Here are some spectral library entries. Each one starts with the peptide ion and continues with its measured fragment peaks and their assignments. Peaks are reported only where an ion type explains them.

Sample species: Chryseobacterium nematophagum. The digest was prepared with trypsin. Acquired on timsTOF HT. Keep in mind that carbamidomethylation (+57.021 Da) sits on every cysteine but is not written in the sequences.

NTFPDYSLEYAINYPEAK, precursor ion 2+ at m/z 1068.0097
(345.16; 150) [b3-H2O]
(347.19; 52) [y3]
(376.15; 58) [int. PDY]
(444.25; 190) [y4]
(607.31; 161) [y5]
(705.31; 55) [int. PDYSLE]
(710.31; 35) [a6]
(720.29; 81) [b6-H2O]
(721.35; 156) [y6]
(738.31; 106) [b6]
(807.33; 59) [b7-H2O]
(834.43; 96) [y7]
(886.93; 358) [y15++]
(888.44; 41) [y8-NH3]
(905.47; 144) [y8]
(1197.59; 73) [y10]
(1301.57; 37) [b11]
(1310.68; 49) [y11]
(1397.71; 48) [y12]
(1691.76; 42) [b14]
(1919.92; 400) [y16]
(2135.01; 999) [p]
Posterior probability: 99%

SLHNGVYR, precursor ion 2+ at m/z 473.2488
(320.17; 60) [b3-H2O]
(321.16; 32) [y2-NH3]
(338.18; 59) [b3]
(373.19; 387) [y6++]
(477.24; 32) [y4-NH3]
(494.27; 347) [y4]
(591.28; 74) [b6-NH3]
(608.32; 999) [b6]
(728.35; 222) [y6-NH3]
(745.38; 364) [y6]
(754.35; 34) [b7-NH3]
(858.46; 56) [y7]
Posterior probability: 99%

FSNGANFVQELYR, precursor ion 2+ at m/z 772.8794
(338.18; 57) [y2]
(406.17; 110) [b4]
(449.21; 72) [a5]
(451.27; 175) [y3]
(459.20; 63) [b5-H2O]
(477.21; 104) [b5]
(574.23; 111) [b6-NH3]
(580.31; 323) [y4]
(591.25; 94) [b6]
(655.83; 92) [y11++]
(708.37; 999) [y5]
(721.30; 107) [b7-NH3]
(807.44; 889) [y6]
(819.37; 67) [b8-H2O]
(954.51; 545) [y7]
(1068.55; 840) [y8]
(1139.59; 128) [y9]
(1196.61; 341) [y10]
(1293.63; 120) [y11-NH3]
(1310.64; 164) [y11]
(1311.65; 182) [y11 M+1]
(1544.75; 633) [p]
Posterior probability: 99%

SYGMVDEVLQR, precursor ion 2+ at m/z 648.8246
(223.11; 63) [a2]
(251.10; 40) [b2]
(288.14; 33) [int. GMV]
(303.18; 63) [y2]
(308.12; 392) [b3]
(399.24; 32) [y3-NH3]
(411.17; 34) [a4]
(416.26; 126) [y3]
(429.74; 34) [y7++]
(439.16; 42) [b4]
(515.33; 178) [y4]
(644.37; 209) [y5]
(759.40; 999) [y6]
(858.47; 914) [y7]
(989.51; 192) [y8]
(1029.51; 32) [y9-NH3]
(1046.53; 954) [y9]
Posterior probability: 90%

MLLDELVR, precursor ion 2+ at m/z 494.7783
(245.08; 31) [int. DE]
(274.19; 10) [y2]
(358.16; 47) [int. LDE]
(358.21; 11) [b3]
(387.27; 56) [y3]
(471.24; 31) [int. LLDE]
(498.30; 17) [y4-H2O]
(516.31; 182) [y4]
(614.31; 29) [y5-NH3]
(631.34; 542) [y5]
(726.41; 19) [y6-H2O]
(727.40; 42) [y6-NH3]
(744.43; 999) [y6]
(839.49; 34) [y7-H2O]
(857.51; 377) [y7]
Posterior probability: 99%